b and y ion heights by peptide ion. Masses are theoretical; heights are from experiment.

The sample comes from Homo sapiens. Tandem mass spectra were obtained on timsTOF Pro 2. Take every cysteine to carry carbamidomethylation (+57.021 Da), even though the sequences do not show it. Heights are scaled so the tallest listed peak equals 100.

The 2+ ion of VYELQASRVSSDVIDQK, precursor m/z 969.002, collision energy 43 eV
(1662.833 | 61) [b15]
(1434.722 | 41) [b13]
(1432.739 | 48) [y13]
(1335.654 | 98) [b12]
(1304.680 | 53) [y12]
(1220.627 | 47) [b11]
(1133.595 | 75) [b10]
(1046.563 | 86) [b9]
(990.510 | 54) [y9]
(947.495 | 38) [b8]
(891.442 | 85) [y8]
(804.410 | 94) [y7]
(717.378 | 85) [y6]
(704.361 | 48) [b6]
(633.324 | 82) [b5]
(602.351 | 90) [y5]
(503.282 | 100) [y4]
(275.171 | 93) [y2]

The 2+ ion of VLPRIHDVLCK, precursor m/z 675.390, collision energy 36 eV
(1250.704 | 46) [y10]
(1203.667 | 28) [b10]
(1137.620 | 32) [y9]
(1043.636 | 82) [b9]
(1040.567 | 51) [y8]
(930.552 | 41) [b8]
(884.466 | 38) [y7]
(831.484 | 100) [b7]
(771.382 | 41) [y6]
(716.457 | 42) [b6]
(634.323 | 58) [y5]
(579.398 | 55) [b5]
(519.296 | 72) [y4]
(466.314 | 53) [b4]
(420.228 | 40) [y3]
(307.143 | 86) [y2]
(213.160 | 65) [b2]

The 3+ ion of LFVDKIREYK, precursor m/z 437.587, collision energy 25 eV
(1050.594 | 3) [y8]
(951.526 | 33) [y7]
(836.499 | 18) [y6]
(708.404 | 31) [y5]
(603.350 | 3) [b5]
(599.335 | 70) [y9++]
(595.320 | 15) [y4]
(525.801 | 100) [y8++]
(501.293 | 7) [b8++]
(476.267 | 38) [y7++]
(475.255 | 5) [b4]
(439.219 | 8) [y3]
(436.771 | 7) [b7++]
(418.753 | 14) [y6++]
(354.706 | 2) [y5++]
(310.176 | 11) [y2]
(298.164 | 7) [y4++]
(261.160 | 7) [b2]

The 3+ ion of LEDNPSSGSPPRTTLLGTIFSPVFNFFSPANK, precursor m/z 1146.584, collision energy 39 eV
(1501.747 | 41) [y13]
(1461.737 | 57) [b27++]
(1354.679 | 29) [y12]
(1276.189 | 77) [y23++]
(1267.647 | 52) [y11]
(1086.053 | 35) [b21++]
(1042.537 | 67) [b20++]
(969.002 | 89) [b19++]
(943.496 | 38) [y17++]
(887.374 | 63) [b9]
(886.954 | 79) [y16++]
(833.426 | 100) [b16++]
(810.414 | 75) [y7]
(663.346 | 63) [y6]
(516.278 | 96) [y5]
(472.204 | 58) [b4]
(429.246 | 84) [y4]